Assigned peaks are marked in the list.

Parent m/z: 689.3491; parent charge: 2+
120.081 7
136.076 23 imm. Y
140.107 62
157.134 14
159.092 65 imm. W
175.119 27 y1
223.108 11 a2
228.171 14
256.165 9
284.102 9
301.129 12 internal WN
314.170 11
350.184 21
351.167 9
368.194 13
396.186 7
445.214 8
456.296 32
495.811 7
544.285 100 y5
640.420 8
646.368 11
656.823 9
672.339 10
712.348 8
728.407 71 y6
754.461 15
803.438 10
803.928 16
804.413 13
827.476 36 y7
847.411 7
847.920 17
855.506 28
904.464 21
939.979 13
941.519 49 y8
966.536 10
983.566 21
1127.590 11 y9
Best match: YSWNVK(+56.03)PNASR - fairly confident
Modifications: propionylation on K6
Monoisotopic mass: 1376.6837 Da
Mass error: -0.0 ppm
Share of listed intensity explained: 48%
Backbone bonds with an ion: 6 of 10
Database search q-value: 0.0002
Protein match: RNA/RNP complex-1-interacting phosphatase (DUSP11, O75319)
Location: 294-304
Measured neutral mass: 1376.684 Da

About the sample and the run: Biological source: Homo sapiens. Conditions of this sample: strain: U2OS; material: cells (histone gel bands from total extract). Protein digestion was performed with trypsin. Which instrument and fragmentation? Q Exactive HF and HCD.